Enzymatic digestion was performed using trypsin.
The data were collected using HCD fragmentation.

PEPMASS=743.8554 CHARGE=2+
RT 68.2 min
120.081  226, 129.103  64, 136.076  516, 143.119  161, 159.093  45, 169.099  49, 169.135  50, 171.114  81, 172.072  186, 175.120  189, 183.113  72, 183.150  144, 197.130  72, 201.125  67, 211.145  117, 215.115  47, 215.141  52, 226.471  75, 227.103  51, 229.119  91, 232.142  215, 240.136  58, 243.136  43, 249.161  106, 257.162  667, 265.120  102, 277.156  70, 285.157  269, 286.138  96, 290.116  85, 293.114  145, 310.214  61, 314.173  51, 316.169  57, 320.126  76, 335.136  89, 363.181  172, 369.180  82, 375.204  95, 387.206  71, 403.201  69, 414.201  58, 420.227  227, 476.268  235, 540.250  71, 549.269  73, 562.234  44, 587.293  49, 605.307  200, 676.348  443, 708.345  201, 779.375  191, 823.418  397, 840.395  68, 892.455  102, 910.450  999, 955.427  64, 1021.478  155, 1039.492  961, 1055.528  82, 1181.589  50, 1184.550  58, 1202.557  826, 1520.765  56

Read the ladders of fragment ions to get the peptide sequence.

Precursor: m/z 743.8554; charge: 2+; neutral mass: 1485.696 Da.

y fragments, read from the C-terminus, starting with one water and one proton (19.018):
y1 175.120: +156.102 = R
y2 232.142: +57.022 = G
y3 363.181: +131.039 = M
y4 476.268: +113.087 = L/I
y5 605.307: +129.039 = E
y6 676.348: +71.041 = A
y7 823.418: +147.070 = F
y8 910.450: +87.032 = S
y9 1039.492: +129.042 = E
y10 1202.557: +163.065 = Y
From the last y ion to the intact peptide (MH+): 284.15 = a gap that may be F + H, or Q + R (this step gives no order)

b series, N-terminal end first, starting from the mass of a proton (1.007):
b? 172.072: +171.065 = a gap that may be G + N (this step gives no order)
b? 285.157: +113.085 = L/I

Partial sequence: [171.065]LYESFAELMGR. Each L may be isoleucine.

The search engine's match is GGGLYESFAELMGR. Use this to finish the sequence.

GGG accounts for the 171.065 gap (calc. 171.064).
Its calculated mass is 1485.692 Da, and the precursor gives 1485.696.

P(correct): 0.99
Labelled peaks:
120.081 → imm F
136.076 → imm Y
143.119 → int(GL-CO)
171.114 → int(GL)
172.072 → b3
175.120 → y1
215.115 → y2-NH3
215.141 → int(EL-CO)
232.142 → y2
243.136 → int(EL)
249.161 → int(LY-CO)
257.162 → a4
265.120 → int(YE-CO)
277.156 → int(LY)
285.157 → b4
293.114 → int(YE)
314.173 → int(AEL)
363.181 → y3
476.268 → y4
605.307 → y5
676.348 → y6
823.418 → y7
910.450 → y8
1021.478 → y9-H2O
1039.492 → y9
1184.550 → y10-H2O
1202.557 → y10
Likely interfering peptide: LDGFYIAPAFMDK (2+, m/z 744.36): b2 229.119, y4 540.250, y6 708.345, y7 779.375, y9 1055.528